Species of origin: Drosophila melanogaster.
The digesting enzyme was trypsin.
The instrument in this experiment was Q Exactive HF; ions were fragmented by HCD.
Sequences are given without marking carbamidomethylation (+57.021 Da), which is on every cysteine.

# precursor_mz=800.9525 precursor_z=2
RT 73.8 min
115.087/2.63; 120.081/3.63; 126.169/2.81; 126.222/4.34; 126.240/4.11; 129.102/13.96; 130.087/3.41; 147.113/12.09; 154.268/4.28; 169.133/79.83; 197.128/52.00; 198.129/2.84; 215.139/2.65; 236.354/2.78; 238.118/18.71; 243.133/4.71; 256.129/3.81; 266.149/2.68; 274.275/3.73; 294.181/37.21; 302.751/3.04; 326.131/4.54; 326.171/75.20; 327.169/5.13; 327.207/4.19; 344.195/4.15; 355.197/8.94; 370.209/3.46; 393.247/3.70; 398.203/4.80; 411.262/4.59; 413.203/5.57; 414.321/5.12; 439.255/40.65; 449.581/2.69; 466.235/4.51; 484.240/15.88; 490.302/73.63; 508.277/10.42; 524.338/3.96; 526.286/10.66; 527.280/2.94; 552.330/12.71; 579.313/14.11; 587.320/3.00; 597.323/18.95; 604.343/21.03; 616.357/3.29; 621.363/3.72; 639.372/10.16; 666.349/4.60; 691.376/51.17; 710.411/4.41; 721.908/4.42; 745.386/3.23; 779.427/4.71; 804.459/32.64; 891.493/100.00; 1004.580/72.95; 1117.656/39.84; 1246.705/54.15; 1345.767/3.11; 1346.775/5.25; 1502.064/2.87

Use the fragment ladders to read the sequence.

Precursor m/z 800.9525 at 2+ works out to 1599.890 Da neutral mass.

y series, read from the C-terminus, beginning at water plus a proton (19.018):
y1 147.113: +128.095 = K
y2 294.181: +147.068 = F
y3 393.247: +99.066 = V
y4 490.302: +97.055 = P
y5 604.343: +114.041 = N
y6 691.376: +87.033 = S
y7 804.459: +113.083 = L/I
y8 891.493: +87.034 = S
y9 1004.580: +113.087 = L/I
y10 1117.656: +113.076 = L/I
y11 1246.705: +129.049 = E
y12 1345.767: +99.062 = V
MH+ - last y ion: 255.13 = a gap that this step does not resolve

Series: b; read from: N-terminus; start: a proton (1.007):
b 256.129: +255.122 = a gap that this step does not resolve
b 355.197: +99.068 = V
b 484.240: +129.043 = E
b 597.323: +113.083 = L/I
b 710.411: +113.088 = L/I

The steps fix {255.122}VELLSLSNPVFK, where a mass stands for residues that they leave open. Read L as L or I.

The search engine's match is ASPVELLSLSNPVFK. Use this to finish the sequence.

255.122: ASP, 255.122 by calculation
Calculated mass 1599.887 Da; observed 1599.890 Da.

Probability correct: 99%
Ions assigned: immonium F (120.081) | y1-H2O (129.102) | y1-NH3 (130.087) | y1 (147.113) | PV-CO internal (169.133) | PV internal (197.128) | EL-CO internal (215.139) | b3-H2O (238.118) | EL internal (243.133) | b3 (256.129) | y2 (294.181) | PVE internal (326.171) | PVF internal (344.195) | b4 (355.197) | y3 (393.247) | SNPV internal (398.203) | SPVE internal (413.203) | PVEL internal (439.255) | b5 (484.240) | y4 (490.302) | b6-H2O (579.313) | y5-NH3 (587.320) | b6 (597.323) | y5 (604.343) | PVELLS internal (639.372) | y6 (691.376) | b7 (710.411) | y13 2+ (721.908) | b8-H2O (779.427) | y7 (804.459) | y8 (891.493) | y9 (1004.580) | y10 (1117.656) | y11 (1246.705) | y12 (1345.767)